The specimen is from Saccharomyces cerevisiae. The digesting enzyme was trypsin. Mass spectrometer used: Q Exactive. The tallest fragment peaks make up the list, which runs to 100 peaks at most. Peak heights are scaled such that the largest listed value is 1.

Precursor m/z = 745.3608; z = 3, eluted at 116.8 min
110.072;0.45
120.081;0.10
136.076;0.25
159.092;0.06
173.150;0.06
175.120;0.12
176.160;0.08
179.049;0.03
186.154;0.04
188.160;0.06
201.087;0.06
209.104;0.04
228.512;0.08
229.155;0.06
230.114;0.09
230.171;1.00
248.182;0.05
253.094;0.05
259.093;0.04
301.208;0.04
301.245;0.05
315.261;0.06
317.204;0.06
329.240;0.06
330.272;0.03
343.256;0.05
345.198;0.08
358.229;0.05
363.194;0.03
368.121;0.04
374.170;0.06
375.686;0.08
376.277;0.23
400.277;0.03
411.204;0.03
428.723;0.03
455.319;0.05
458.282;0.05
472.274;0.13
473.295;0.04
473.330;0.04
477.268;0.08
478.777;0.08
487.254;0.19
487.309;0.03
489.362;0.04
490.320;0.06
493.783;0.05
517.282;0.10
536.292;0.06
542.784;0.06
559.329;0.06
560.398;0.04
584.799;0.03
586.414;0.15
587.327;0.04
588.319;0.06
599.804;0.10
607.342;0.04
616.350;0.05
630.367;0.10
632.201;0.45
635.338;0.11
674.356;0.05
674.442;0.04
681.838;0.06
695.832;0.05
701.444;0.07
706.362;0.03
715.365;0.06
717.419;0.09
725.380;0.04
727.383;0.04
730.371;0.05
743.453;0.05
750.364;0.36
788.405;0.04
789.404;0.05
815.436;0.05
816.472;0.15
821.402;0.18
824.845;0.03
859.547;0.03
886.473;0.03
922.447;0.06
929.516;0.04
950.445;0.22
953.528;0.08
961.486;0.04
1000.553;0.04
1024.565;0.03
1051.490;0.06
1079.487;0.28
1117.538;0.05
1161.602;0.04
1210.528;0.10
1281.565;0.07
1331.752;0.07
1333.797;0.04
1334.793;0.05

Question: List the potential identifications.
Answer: [TMT6plex]-GANYDAEEMAHDDK[TMT6plex]PL [99%]

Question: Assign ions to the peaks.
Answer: 110.072 imm. H, 136.076 imm. Y, 229.155 y2, 230.171 intact tag, 358.229 b2, 368.121 int. HDD, 472.274 b3, 477.268 y6++, 586.414 y3, 588.319 int. DDK[TMT6plex], 607.342 a4, 635.338 b4, 701.444 y4, 725.380 int. HDDK[TMT6plex], 750.364 b5, 816.472 y5, 821.402 b6, 824.845 b13++, 922.447 a7, 950.445 b7, 953.528 y6, 1024.565 y7, 1051.490 a8, 1079.487 b8, 1210.528 b9, 1281.565 b10

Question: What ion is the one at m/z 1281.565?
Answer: The identity of the m/z 1281.565 peak is b10: the first 10 residues (GANYDAEEMA), charge 1+.

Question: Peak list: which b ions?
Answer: b2, b3, b4, b5, b6, b7, b8, b9, b10 and b13.

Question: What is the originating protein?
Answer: High-affinity hexose transporter HXT6 (HXT6, P39003), residues 547 to 562.

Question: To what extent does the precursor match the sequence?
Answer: Since the calculated m/z is 745.3648, the error works out to -5.4 ppm.